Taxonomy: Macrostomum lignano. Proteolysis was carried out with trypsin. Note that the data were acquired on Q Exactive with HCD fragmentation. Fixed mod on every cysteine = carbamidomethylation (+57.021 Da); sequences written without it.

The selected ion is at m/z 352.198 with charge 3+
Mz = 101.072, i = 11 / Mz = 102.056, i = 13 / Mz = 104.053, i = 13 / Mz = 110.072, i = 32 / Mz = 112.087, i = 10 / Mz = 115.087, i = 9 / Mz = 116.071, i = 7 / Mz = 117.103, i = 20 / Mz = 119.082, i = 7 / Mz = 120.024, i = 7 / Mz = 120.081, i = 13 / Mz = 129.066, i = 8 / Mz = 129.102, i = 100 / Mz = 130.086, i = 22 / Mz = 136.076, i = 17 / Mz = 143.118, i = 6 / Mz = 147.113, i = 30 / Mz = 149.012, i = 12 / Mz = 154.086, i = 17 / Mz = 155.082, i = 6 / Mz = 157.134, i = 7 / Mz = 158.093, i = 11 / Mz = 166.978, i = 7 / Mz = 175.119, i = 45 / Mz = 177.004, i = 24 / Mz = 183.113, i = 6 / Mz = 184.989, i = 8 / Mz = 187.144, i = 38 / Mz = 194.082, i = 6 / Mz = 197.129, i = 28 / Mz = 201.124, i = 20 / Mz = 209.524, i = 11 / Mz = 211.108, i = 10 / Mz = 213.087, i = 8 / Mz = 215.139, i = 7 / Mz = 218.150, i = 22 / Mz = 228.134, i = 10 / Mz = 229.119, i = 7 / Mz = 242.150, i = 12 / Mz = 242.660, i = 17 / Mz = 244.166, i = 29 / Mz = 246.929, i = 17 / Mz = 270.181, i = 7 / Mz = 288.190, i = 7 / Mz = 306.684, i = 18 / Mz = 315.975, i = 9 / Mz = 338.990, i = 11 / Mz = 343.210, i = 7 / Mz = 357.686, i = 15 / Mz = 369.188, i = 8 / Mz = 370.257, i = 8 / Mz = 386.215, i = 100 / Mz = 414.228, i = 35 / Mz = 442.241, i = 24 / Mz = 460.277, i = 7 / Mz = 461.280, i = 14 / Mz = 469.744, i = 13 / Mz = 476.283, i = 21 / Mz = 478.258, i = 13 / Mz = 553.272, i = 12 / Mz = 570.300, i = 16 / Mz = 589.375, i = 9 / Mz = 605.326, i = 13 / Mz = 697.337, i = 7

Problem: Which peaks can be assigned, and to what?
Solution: 175.119 y1+ +R, 386.215 y4+ +PGG, 357.686 y7++ +GRD, 414.228 y8++ +I, 478.258 y9++ +Q, 228.134 b2+ +VQ, 158.093 y1-NH3+, 369.188 y4-NH3+, 697.337 y7-NH3+, 469.744 y9-NH3++, 211.108 b2-NH3+, 442.241 IGRD internal, 101.072 imm(Q), 112.087 imm(R-NH3)

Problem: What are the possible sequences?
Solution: VQIGRDPGGR
P(correct): 0.99

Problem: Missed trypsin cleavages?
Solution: Cleavage was missed after R5, for a total of 1.